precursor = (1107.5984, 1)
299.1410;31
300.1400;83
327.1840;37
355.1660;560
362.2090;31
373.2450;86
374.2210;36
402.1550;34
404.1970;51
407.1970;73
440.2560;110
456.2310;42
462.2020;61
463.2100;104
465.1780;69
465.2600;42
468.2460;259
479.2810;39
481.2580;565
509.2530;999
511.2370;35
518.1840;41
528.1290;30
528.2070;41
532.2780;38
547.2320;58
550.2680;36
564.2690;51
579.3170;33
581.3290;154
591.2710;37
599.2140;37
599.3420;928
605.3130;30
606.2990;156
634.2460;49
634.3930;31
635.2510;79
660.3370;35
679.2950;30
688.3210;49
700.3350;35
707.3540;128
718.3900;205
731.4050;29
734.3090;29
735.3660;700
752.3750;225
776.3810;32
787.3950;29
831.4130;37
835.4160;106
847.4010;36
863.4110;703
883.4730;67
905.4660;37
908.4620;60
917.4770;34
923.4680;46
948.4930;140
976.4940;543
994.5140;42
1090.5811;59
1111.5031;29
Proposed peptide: [Gln->pyro-Glu]-QLFHPEQLI
Chance of being right: 80%
Other contenders: [Gln->pyro-Glu]-QIFHPEQLI (prob. 20%)
Mass alone cannot separate the I and L versions.
Marked peaks under the best match:
b4: 509.2530
y5: 599.3420
b7: 863.4110
a4: 481.2580
PEQ internal: 355.1660
b8: 976.4940
PEQL internal: 468.2460
y6-H2O: 718.3900
b5: 606.2990
y5-H2O: 581.3290
a8: 948.4930
a7: 835.4160
y3: 373.2450
y7: 883.4730
FHPE internal: 511.2370

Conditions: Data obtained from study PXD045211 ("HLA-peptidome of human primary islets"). Organism: Homo sapiens. Experimental condition: material: pancreatic islets; clinical group: non-diabetic donor; treatment: none (untreated); extract: HLA class I-bound peptides (W6/32 immunoprecipitation). The peptides under study were measured in the absence of a protease digestion step. Spectra were acquired on timsTOF SCP.